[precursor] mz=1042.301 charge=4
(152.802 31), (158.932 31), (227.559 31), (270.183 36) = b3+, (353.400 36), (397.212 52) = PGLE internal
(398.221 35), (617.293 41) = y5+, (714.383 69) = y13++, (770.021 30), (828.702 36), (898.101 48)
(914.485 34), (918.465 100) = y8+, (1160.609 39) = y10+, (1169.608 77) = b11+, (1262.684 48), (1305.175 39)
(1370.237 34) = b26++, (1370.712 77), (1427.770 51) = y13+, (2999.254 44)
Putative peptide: AVVLATTHFNDPKTLADISKDLGEAMPGLEISTIAENQR - 0.60
Precursor neutral mass: 4165.175 Da

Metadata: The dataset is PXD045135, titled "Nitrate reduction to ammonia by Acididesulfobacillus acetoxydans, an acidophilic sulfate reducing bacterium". Derived from Acididesulfobacillus acetoxydans. Experimental condition: strain: DSM 29876; material: cells; medium: anoxic basal medium with glycerol and yeast extract; time: mid-exponential phase; treatment: nitrate as electron acceptor (20 mM nitrate). The protein sample was treated with trypsin for digestion. Fragment spectra were generated by HCD and measured on Orbitrap Exploris 480.